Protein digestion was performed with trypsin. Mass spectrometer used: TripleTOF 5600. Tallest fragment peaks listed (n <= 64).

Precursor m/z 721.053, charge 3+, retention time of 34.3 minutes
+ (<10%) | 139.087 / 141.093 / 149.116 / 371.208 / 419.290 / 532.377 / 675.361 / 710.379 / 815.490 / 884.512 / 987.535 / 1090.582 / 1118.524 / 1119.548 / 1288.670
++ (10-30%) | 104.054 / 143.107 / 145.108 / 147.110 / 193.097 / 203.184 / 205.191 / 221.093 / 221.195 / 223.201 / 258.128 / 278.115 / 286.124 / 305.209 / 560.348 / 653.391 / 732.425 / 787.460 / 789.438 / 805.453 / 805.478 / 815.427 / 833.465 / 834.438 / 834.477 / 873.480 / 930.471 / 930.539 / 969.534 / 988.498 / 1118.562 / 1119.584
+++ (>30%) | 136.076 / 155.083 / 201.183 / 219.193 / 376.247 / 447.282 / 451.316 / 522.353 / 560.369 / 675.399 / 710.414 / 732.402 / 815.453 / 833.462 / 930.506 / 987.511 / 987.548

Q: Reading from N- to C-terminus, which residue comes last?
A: Lysine (K).

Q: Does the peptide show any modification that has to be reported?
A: Yes: an iTRAQ 8-plex tag on the N-terminus and an iTRAQ 8-plex tag on K16.

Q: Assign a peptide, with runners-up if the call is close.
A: (itraq8)-AALDGTPGMIGYGMAK(itraq8) (almost certain, 99%)

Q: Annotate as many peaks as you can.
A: 376.25 -> b_1, 710.41 -> y_4, 522.35 -> y_2, 447.28 -> b_2, 675.40 -> b_4, 451.32 -> y_1, 136.08 -> immonium Y, 815.45 -> b_6-H2O, 155.08 -> int PG, 560.37 -> b_3, 930.51 -> b_7, 732.43 -> b_5, 1118.56 -> b_9, 653.39 -> y_3, 305.21 -> cleaved tag, 969.53 -> b_8-H2O, 104.05 -> immonium M, 221.09 -> int GY, 193.10 -> int GY-CO, 873.48 -> y_5, 833.47 -> b_6, 419.29 -> a_2, 1288.67 -> b_11, 1090.58 -> a_9, 987.54 -> b_8, 532.38 -> a_3

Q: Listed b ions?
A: b1, b2, b3, b4, b5, b6, b7, b8, b9 and b11.

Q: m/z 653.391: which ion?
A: Assignment for m/z 653.391: y_3, i.e. the last 3 residues (MAK), charge 1+.